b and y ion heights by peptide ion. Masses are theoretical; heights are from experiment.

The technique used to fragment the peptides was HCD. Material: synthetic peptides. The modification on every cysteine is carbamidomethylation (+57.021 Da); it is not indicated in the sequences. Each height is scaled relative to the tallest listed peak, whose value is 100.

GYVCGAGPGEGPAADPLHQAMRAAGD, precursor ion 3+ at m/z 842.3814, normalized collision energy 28
221.09	53	b2
320.16	25	b3
478.72	18	y9^2
480.19	3	b4
489.24	7	y5
537.21	3	b5
583.79	34	y11^2
608.25	6	b6
620.28	11	y6
641.30	4	y12^2
665.27	10	b7
676.82	4	y13^2
691.32	26	y7
712.34	5	y14^2
760.87	28	y15^2
789.38	57	y16^2
819.38	27	y8
853.90	13	y17^2
882.41	16	y18^2
930.94	90	y19^2
956.44	20	y9
959.45	100	y20^2
994.97	20	y21^2
1023.48	50	y22^2
1103.49	27	y23^2
1166.57	79	y11
1281.60	16	y12
1352.64	10	y13
1520.73	6	y15
1577.75	7	y16

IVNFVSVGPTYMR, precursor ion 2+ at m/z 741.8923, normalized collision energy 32
175.12	11	y1
213.16	28	b2
306.16	4	y2
327.20	50	b3
362.68	1	y6^2
469.22	3	y3
474.27	19	b4
570.27	2	y4
573.34	3	b5
660.37	2	b6
667.32	17	y5
724.34	80	y6
759.44	1	b7
816.46	1	b8
823.41	43	y7
910.45	100	y8
1009.51	40	y9
1156.58	14	y10
1270.62	24	y11
1369.69	2	y12

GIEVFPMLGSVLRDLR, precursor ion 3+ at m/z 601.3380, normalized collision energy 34
171.11	47	b2
175.12	37	y1
288.20	100	y2
300.16	35	b3
399.22	8	b4
458.27	7	y8^2
514.81	6	y9^2
546.29	6	b5
559.33	3	y4
580.33	10	y10^2
628.86	97	y11^2
702.40	77	y12^2
751.93	37	y13^2
771.48	2	y6
814.45	2	b15^2
816.45	38	y14^2
858.52	4	y7
915.54	4	y8
1159.66	2	y10
1256.71	2	y11

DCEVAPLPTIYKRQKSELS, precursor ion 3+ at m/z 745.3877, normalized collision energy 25
106.05	1	y1
219.13	1	y2
276.06	35	b2
405.11	50	b3
504.18	23	b4
563.30	1	y5
575.21	13	b5
691.36	1	y6
725.41	20	y12^2
781.95	3	y13^2
830.48	100	y14^2
847.46	1	y7
865.99	89	y15^2
915.53	38	y16^2
975.56	1	y8
980.05	31	y17^2
1065.06	1	b18^2
1138.62	1	y9

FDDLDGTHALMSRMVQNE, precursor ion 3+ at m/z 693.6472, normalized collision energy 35
148.06	23	y1
262.10	23	y2
263.10	79	b2
378.13	100	b3
390.16	9	y3
658.32	27	y11^2
730.34	13	b13^2
794.86	10	y14^2
795.86	11	b14^2
863.40	43	y7
908.92	9	y16^2
909.42	19	b16^2
966.43	10	y17^2
966.44	10	b17^2
994.44	60	y8
1107.53	85	y9
1178.57	91	y10
1315.62	24	y11

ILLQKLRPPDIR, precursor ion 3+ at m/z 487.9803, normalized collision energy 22
175.12	3	y1
227.18	23	b2
288.20	63	y2
340.26	2	b3
377.22	2	y6^2
433.30	9	b7^2
468.32	1	b4
497.81	9	y8^2
561.84	21	y9^2
587.87	89	b10^2
597.34	5	y5
618.38	100	y10^2
674.92	19	y11^2
865.60	1	b7

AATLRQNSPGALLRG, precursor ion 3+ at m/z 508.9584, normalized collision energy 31
143.08	15	b2
232.14	2	y2
244.13	11	b3
342.21	57	y7^2
345.22	8	y3
378.21	3	b7^2
385.73	5	y8^2
421.73	8	b8^2
458.31	12	y4
513.31	3	b5
529.35	14	y5
584.83	10	y11^2
586.37	48	y6
641.37	18	b6
683.42	92	y7
691.90	59	y13^2
727.42	21	y14^2
755.42	9	b7
770.45	5	y8
842.45	100	b8

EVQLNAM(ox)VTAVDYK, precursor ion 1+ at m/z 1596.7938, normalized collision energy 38
147.11	16	y1
229.12	15	b2
310.18	76	y2
357.18	100	b3
425.20	28	y3
524.27	33	y4
655.34	49	b6
696.36	17	y6

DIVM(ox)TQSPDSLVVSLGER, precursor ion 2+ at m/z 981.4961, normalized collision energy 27
175.12	8	y1
229.12	15	b2
304.16	4	y2
328.19	19	b3
361.18	27	y3
474.27	9	y4
475.22	25	b4
561.30	50	y5
576.27	15	b5
660.37	32	y6
704.33	9	b6
759.44	21	y7
791.36	17	b7
817.91	10	y15^2
867.44	8	y16^2
872.52	5	y8
959.55	12	y9
1171.63	100	y11
1203.56	3	b11
1258.66	76	y12
1302.62	6	b12
1386.72	19	y13
1487.77	36	y14
1488.73	14	b14
1634.81	9	y15

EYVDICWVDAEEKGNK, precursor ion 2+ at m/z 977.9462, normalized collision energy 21
293.11	28	b2
318.18	51	y3
507.21	66	b4
620.29	30	b5
724.85	23	y12^2
775.39	100	y7
782.36	20	y13^2
831.89	32	y14^2
890.42	65	y8
989.49	62	y9
1175.57	33	y10
1335.60	85	y11

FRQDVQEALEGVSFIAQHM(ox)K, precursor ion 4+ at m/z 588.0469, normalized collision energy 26
147.11	3	y1
274.13	14	b4^2
294.15	9	y2
304.18	5	b2
323.67	14	b5^2
372.20	1	y6^2
387.70	27	b6^2
431.21	9	y3
445.73	3	y7^2
452.22	31	b7^2
459.24	10	y12^3
487.74	30	b8^2
489.25	20	y8^2
538.78	4	y9^2
544.28	7	b9^2
547.26	60	b4
559.27	6	y4
567.29	72	y10^2
568.62	4	y15^3
608.80	3	b10^2
630.30	25	y5
631.81	100	y11^2
637.31	1	b11^2
646.33	73	b5
688.36	88	y12^2
723.87	67	y13^2
730.36	3	b13^2
743.39	12	y6
774.39	28	b6
788.40	75	y14^2
852.42	15	y15^2
890.46	9	y7
903.43	18	b7
974.47	26	b8
977.49	25	y8
1076.56	1	y9
1087.55	4	b9
1133.58	8	y10
1262.62	3	y11

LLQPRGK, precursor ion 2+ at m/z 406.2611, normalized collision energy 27
147.11	21	y1
227.18	25	b2
293.18	7	y5^2
349.72	17	y6^2
360.24	5	y3
457.29	76	y4
585.35	100	y5
698.43	19	y6

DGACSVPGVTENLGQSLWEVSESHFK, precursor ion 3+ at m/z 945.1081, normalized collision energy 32
147.11	10	y1
173.06	17	b2
244.09	34	b3
294.18	10	y2
404.12	23	b4
431.24	17	y3
491.16	12	b5
518.27	25	y4
590.22	5	b6
647.31	10	y5
734.35	56	y6
833.42	27	y7
962.46	33	y8
1122.55	100	y20^2
1148.54	38	y9
1261.62	16	y10
1348.65	25	y11
1476.71	5	y12
1533.73	23	y13